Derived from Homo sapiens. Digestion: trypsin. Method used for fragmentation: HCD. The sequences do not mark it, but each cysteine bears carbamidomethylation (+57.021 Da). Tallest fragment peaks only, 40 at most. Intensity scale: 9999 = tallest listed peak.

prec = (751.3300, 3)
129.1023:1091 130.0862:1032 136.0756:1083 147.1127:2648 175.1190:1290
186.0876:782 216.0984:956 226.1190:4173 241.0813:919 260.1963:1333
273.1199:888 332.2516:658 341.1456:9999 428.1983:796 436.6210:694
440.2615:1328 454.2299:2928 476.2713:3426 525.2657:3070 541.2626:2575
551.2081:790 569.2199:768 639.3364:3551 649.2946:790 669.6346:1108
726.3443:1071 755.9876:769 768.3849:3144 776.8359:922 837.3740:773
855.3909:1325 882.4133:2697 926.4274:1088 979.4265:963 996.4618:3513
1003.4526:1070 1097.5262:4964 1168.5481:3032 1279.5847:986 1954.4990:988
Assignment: (carb)-GEPQDLSGQEATNNEYSEIK (90%)
Elemental formula: C92H142N26O40; Theoretical neutral mass: 2250.9877 Da; Bond coverage: 10 of 19; Protein match: Sialic acid-binding Ig-like lectin 7 (SIGLEC7, Q9Y286); Residues: 445-464; Organism: Homo sapiens; Neutral mass: 2250.968 Da; Order taken from the database: G1-Q9, S17-E18
Marked peaks: 129.10 y1-H2O | 130.09 y1-NH3 | 136.08 imm Y | 147.11 y1 | 186.09 internal-GQ | 216.10 internal-TN | 226.12 internal-PQ | 260.20 y2 | 273.12 internal-SGQ | 341.15 internal-PQD | 454.23 internal-PQDL | 476.27 y4 | 541.26 internal-PQDLS | 639.34 y5 | 649.29 y11++ | 768.38 y6 | 776.84 y14-NH3++ | 882.41 y7 | 979.43 y8-NH3 | 996.46 y8 | 1003.45 y18-NH3++ | 1097.53 y9 | 1168.55 y10 | 1279.58 y11-H2O